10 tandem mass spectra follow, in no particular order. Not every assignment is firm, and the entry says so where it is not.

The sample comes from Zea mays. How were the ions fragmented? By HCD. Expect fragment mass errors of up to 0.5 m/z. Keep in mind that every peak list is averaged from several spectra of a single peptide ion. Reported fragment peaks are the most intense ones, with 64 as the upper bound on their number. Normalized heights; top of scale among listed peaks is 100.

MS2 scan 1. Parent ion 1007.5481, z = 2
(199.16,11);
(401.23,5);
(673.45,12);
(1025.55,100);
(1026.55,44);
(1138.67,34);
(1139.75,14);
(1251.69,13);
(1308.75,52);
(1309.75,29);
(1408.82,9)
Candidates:
1) TSEMSAVGLLPAALQGIDIK [probable, 90%]
Formula: C88H152N22O29S; Intensity explained: 92%; Bond coverage: 5 of 19; Order taken from the database: T1-V7, P11-L14, Q15-K20
Matched peaks:
(199.16,11) unknown;
(401.23,5) unknown;
(673.45,12) y6;
(1025.55,100) y10;
(1026.55,44) y10 isotope;
(1138.67,34) y11;
(1139.75,14) y11 isotope;
(1251.69,13) y12;
(1308.75,52) y13;
(1309.75,29) y13 isotope;
(1408.82,9) unknown

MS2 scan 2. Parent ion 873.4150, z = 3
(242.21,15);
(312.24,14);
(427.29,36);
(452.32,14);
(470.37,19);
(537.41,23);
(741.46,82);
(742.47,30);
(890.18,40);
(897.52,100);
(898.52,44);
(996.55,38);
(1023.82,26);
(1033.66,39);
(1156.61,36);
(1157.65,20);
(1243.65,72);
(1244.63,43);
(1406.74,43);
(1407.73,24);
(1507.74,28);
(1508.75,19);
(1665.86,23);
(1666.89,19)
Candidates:
1) SEGPAIGIDLGTTYSC(cam)VGVWQHDR [probable, 90%]
Formula: C113H172N32O38S; Intensity explained: 85%; Bond coverage: 9 of 23; Order taken from the database: S1-L10, G11-T12, G18-V19, W20-Q21, H22-R24
Matched peaks:
(242.21,15) unknown;
(312.24,14) unknown;
(427.29,36) y3;
(452.32,14) unknown;
(470.37,19) unknown;
(537.41,23) unknown;
(741.46,82) y5;
(742.47,30) y5 isotope;
(890.18,40) y15²⁺ or b18²⁺;
(897.52,100) y7;
(898.52,44) y7 isotope;
(996.55,38) y8;
(1023.82,26) b20-H2O²⁺ or y18-H2O²⁺;
(1033.66,39) unknown;
(1156.61,36) y9;
(1157.65,20) y9 isotope;
(1243.65,72) y10;
(1244.63,43) y10 isotope;
(1406.74,43) y11;
(1407.73,24) y11 isotope;
(1507.74,28) y12;
(1508.75,19) y12 isotope;
(1665.86,23) y14;
(1666.89,19) y14 isotope

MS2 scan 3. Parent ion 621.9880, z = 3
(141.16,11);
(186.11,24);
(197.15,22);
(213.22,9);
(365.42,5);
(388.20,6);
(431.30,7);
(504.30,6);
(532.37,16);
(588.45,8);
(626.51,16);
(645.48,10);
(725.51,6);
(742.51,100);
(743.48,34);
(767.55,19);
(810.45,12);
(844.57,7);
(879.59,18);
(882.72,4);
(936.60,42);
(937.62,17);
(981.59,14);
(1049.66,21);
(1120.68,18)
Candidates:
1) VNVN(deam)GGAMALGHPLGATGAR [probable, 85%]
Formula: C78H130N26O25S; Intensity explained: 82%; Bond coverage: 8 of 19; Order taken from the database: V1-A7, G15-R20
Matched peaks:
(141.16,11) unknown;
(186.11,24) a2;
(197.15,22) b2-NH3;
(213.22,9) unknown;
(365.42,5) unknown;
(388.20,6) unknown;
(431.30,7) y9-H2O²⁺;
(504.30,6) unknown;
(532.37,16) y6;
(588.45,8) unknown;
(626.51,16) y13²⁺;
(645.48,10) y7;
(725.51,6) y8-NH3;
(742.51,100) y8;
(743.48,34) y8 isotope;
(767.55,19) y17-H2O²⁺;
(810.45,12) unknown;
(844.57,7) unknown;
(879.59,18) y9;
(882.72,4) unknown;
(936.60,42) y10;
(937.62,17) y10 isotope;
(981.59,14) unknown;
(1049.66,21) y11;
(1120.68,18) y12

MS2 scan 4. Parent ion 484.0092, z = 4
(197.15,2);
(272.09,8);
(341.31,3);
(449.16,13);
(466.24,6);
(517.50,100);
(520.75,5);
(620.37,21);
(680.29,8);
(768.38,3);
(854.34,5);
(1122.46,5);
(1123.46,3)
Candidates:
1) SAKPPGRPFGSGPPGDRPR [possible, 60%]
Matched peaks:
(197.15,2) unknown;
(272.09,8) y2;
(341.31,3) unknown;
(449.16,13) unknown;
(466.24,6) y13³⁺;
(517.50,100) y15³⁺;
(520.75,5) unknown;
(620.37,21) y12²⁺;
(680.29,8) y6-NH3;
(768.38,3) unknown;
(854.34,5) unknown;
(1122.46,5) b12-NH3;
(1123.46,3) b12-NH3 isotope

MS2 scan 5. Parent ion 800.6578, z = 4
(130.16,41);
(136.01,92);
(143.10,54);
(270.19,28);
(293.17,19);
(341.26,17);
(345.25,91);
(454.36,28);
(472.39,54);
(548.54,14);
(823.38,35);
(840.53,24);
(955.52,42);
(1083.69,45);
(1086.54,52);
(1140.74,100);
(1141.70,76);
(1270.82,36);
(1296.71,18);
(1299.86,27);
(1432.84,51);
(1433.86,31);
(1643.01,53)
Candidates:
1) TTGIVMDSGDGVSHTVPIYEGYTLPHAILR [possible, 60%]
Matched peaks:
(130.16,41) unknown;
(136.01,92) immonium Y;
(143.10,54) unknown;
(270.19,28) y2-H2O;
(293.17,19) unknown;
(341.26,17) unknown;
(345.25,91) a4;
(454.36,28) b5-H2O or y4-H2O;
(472.39,54) y4 or b5;
(548.54,14) unknown;
(823.38,35) unknown;
(840.53,24) unknown;
(955.52,42) unknown;
(1083.69,45) y9;
(1086.54,52) unknown;
(1140.74,100) y10;
(1141.70,76) y10 isotope;
(1270.82,36) unknown;
(1296.71,18) unknown;
(1299.86,27) unknown;
(1432.84,51) y12;
(1433.86,31) y12 isotope;
(1643.01,53) y14

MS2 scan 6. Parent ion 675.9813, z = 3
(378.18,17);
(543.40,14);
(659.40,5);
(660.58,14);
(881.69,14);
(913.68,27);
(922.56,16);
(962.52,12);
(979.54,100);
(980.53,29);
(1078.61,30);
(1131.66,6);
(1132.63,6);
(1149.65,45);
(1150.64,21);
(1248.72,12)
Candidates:
1) SLM(ox)DDEAVAVGGANHSHATK [probable, 90%]
Formula: C82H132N26O32S; Intensity explained: 94%; Bond coverage: 8 of 19; Order taken from the database: S1-L2, M3-E6, G12-H15, S16-K20
Matched peaks:
(378.18,17) unknown;
(543.40,14) y5;
(659.40,5) unknown;
(660.58,14) y14²⁺;
(881.69,14) b18-NH3²⁺;
(913.68,27) y18²⁺;
(922.56,16) y9;
(962.52,12) y10-NH3;
(979.54,100) y10;
(980.53,29) y10 isotope;
(1078.61,30) y11;
(1131.66,6) y12-H2O;
(1132.63,6) y12-NH3;
(1149.65,45) y12;
(1150.64,21) y12 isotope;
(1248.72,12) y13

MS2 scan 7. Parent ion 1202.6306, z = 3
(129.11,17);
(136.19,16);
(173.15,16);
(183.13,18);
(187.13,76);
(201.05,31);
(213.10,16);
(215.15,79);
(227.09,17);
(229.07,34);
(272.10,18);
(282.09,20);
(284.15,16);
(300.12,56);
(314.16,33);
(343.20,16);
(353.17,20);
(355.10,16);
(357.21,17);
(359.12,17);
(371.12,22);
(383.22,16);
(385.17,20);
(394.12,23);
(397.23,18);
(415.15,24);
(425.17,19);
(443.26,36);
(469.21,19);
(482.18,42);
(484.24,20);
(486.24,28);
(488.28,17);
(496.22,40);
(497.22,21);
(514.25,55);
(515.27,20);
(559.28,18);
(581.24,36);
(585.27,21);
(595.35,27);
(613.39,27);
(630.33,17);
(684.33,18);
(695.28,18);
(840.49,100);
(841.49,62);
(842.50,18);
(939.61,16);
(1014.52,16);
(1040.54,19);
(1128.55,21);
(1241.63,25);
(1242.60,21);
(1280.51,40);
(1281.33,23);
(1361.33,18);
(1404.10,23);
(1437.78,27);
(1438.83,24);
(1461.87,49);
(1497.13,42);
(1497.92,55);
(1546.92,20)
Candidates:
1) TLVEAVADSC(cam)PEAFIHIISN(deam)PVNSTVPIAAEVLK [possible, 50%]
2) TLVEAVADSC(cam)PEAFIHIISNPVN(deam)STVPIAAEVLK [possible, 45%]
Too few site-determining ions to place the modification firmly.
Matched peaks, assuming the first:
(129.11,17) y1-H2O;
(136.19,16) unknown;
(173.15,16) unknown;
(183.13,18) unknown;
(187.13,76) a2;
(201.05,31) unknown;
(213.10,16) unknown;
(215.15,79) b2;
(227.09,17) unknown;
(229.07,34) unknown;
(272.10,18) unknown;
(282.09,20) unknown;
(284.15,16) unknown;
(300.12,56) unknown;
(314.16,33) b3;
(343.20,16) unknown;
(353.17,20) unknown;
(355.10,16) unknown;
(357.21,17) unknown;
(359.12,17) y3;
(371.12,22) unknown;
(383.22,16) unknown;
(385.17,20) unknown;
(394.12,23) unknown;
(397.23,18) unknown;
(415.15,24) unknown;
(425.17,19) b4-H2O;
(443.26,36) b4;
(469.21,19) unknown;
(482.18,42) unknown;
(484.24,20) unknown;
(486.24,28) a5;
(488.28,17) y4;
(496.22,40) b5-H2O;
(497.22,21) unknown;
(514.25,55) b5;
(515.27,20) b5 isotope;
(559.28,18) y5;
(581.24,36) unknown;
(585.27,21) unknown;
(595.35,27) b6-H2O;
(613.39,27) b6;
(630.33,17) y6;
(684.33,18) b7;
(695.28,18) unknown;
(840.49,100) y8;
(841.49,62) y8 isotope;
(842.50,18) unknown;
(939.61,16) y9;
(1014.52,16) unknown;
(1040.54,19) y10;
(1128.55,21) unknown;
(1241.63,25) y12;
(1242.60,21) y12 isotope;
(1280.51,40) y24²⁺;
(1281.33,23) unknown;
(1361.33,18) unknown;
(1404.10,23) y26²⁺;
(1437.78,27) y14;
(1438.83,24) y14 isotope;
(1461.87,49) y27²⁺;
(1497.13,42) y28²⁺;
(1497.92,55) unknown;
(1546.92,20) y29²⁺

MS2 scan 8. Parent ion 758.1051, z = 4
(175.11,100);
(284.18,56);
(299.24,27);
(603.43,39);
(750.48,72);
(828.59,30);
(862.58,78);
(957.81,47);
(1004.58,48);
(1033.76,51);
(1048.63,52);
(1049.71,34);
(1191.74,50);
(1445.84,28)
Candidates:
1) TTLDSMTDVDPTVHASFYWISSQYHK [possible, 60%]
Matched peaks:
(175.11,100) a2;
(284.18,56) y2;
(299.24,27) b3-NH3;
(603.43,39) unknown;
(750.48,72) b7;
(828.59,30) unknown;
(862.58,78) y7;
(957.81,47) unknown;
(1004.58,48) unknown;
(1033.76,51) y17²⁺;
(1048.63,52) y8;
(1049.71,34) y8 isotope;
(1191.74,50) unknown;
(1445.84,28) y11

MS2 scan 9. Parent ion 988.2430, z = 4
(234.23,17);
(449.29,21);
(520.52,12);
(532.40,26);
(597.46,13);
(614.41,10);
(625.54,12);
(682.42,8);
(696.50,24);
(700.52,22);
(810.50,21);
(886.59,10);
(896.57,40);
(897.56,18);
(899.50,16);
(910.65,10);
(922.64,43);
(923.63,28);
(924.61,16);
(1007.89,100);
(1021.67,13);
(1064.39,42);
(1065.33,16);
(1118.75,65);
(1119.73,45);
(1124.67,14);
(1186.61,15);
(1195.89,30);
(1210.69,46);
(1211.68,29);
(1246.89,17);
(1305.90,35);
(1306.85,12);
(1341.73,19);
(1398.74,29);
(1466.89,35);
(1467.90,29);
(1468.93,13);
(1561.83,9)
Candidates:
1) VLVC(cam)DLHSSQAMGYFDIPVDHVYGQPVILDYLASK [probable, 90%]
Formula: C180H273N43O53S2; Intensity explained: 65%; Bond coverage: 15 of 34; Order taken from the database: V1-L6, H7-A11, F15-D16, P18-D20, H21-V22, Y23-G24, D30-A33, S34-K35
Matched peaks:
(234.23,17) y2;
(449.29,21) unknown;
(520.52,12) unknown;
(532.40,26) unknown;
(597.46,13) unknown;
(614.41,10) unknown;
(625.54,12) unknown;
(682.42,8) b6-H2O;
(696.50,24) y6;
(700.52,22) b6;
(810.50,21) unknown;
(886.59,10) unknown;
(896.57,40) unknown;
(897.56,18) unknown;
(899.50,16) unknown;
(910.65,10) unknown;
(922.64,43) y8;
(923.63,28) y8 isotope;
(924.61,16) unknown;
(1007.89,100) y18²⁺;
(1021.67,13) y9;
(1064.39,42) y19²⁺;
(1065.33,16) unknown;
(1118.75,65) y10;
(1119.73,45) y10 isotope;
(1124.67,14) b20²⁺;
(1186.61,15) unknown;
(1195.89,30) unknown;
(1210.69,46) b11;
(1211.68,29) b11 isotope;
(1246.89,17) y11;
(1305.90,35) unknown;
(1306.85,12) unknown;
(1341.73,19) b12;
(1398.74,29) b13;
(1466.89,35) y13;
(1467.90,29) y13 isotope;
(1468.93,13) unknown;
(1561.83,9) b14

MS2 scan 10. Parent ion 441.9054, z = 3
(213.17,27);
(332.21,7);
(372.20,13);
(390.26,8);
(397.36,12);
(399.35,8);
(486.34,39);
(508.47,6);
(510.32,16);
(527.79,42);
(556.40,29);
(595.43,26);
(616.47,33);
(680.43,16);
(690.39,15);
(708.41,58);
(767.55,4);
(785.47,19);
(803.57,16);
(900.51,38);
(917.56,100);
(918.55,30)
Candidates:
1) VLGHN(deam)GEINTLR [probable, 90%]
Formula: C56H94N18O19; Intensity explained: 76%; Bond coverage: 4 of 11; Order taken from the database: V1-L2, N5-E7, I8-R12
Matched peaks:
(213.17,27) b2;
(332.21,7) unknown;
(372.20,13) y3-NH3;
(390.26,8) b4-NH3;
(397.36,12) unknown;
(399.35,8) unknown;
(486.34,39) y4-NH3;
(508.47,6) unknown;
(510.32,16) unknown;
(527.79,42) y9²⁺;
(556.40,29) y10²⁺;
(595.43,26) unknown;
(616.47,33) y5;
(680.43,16) unknown;
(690.39,15) b7-H2O;
(708.41,58) b7;
(767.55,4) unknown;
(785.47,19) y7-NH3;
(803.57,16) b8-H2O;
(900.51,38) unknown;
(917.56,100) y8;
(918.55,30) y8 isotope